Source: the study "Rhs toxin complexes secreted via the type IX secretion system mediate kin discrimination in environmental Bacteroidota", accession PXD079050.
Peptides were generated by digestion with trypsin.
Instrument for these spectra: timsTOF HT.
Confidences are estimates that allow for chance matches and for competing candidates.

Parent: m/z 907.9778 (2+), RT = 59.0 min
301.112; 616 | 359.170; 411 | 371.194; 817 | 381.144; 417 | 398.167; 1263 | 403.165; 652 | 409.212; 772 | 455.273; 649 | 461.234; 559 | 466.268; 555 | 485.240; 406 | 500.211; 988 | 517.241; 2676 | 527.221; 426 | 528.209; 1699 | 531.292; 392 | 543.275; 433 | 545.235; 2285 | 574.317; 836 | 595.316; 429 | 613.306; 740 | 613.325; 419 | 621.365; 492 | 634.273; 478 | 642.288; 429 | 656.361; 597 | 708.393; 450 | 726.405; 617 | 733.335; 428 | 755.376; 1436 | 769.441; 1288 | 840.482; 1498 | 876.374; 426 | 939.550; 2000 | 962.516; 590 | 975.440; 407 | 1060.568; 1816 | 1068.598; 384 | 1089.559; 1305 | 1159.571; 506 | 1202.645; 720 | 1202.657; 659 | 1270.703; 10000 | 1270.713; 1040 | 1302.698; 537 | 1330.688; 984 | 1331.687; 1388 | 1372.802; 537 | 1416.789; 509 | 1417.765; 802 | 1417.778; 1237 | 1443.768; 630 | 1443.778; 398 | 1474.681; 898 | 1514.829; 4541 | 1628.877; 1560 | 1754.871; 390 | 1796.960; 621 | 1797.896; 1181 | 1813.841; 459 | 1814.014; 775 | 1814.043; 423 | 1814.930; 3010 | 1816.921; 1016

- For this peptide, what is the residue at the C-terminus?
  Lysine, i.e. K.

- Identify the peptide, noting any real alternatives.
    ADNPFPLPVDQIVFDK	confident

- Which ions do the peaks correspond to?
  301.11 b3 | 359.17 internal NPF | 381.14 b4-NH3 | 398.17 b4 | 409.21 y3 | 517.24 a5 | 527.22 b5-H2O | 528.21 b5-NH3 | 545.24 b5 | 621.37 y5 | 642.29 b6 | 755.38 b7 | 1060.57 y9 | 1270.70 y11 | 1417.78 y12 | 1514.83 y13 | 1628.88 y14 | 1814.93 p
Probable co-eluting peptide: EQLLEIC[Carbamidomethyl]ELILAENK (2+), giving 371.19 b3 | 461.23 y4 | 574.32 y5 | 726.41 b6 | 1089.56 y9 | 1202.65 y10 | 1331.69 y11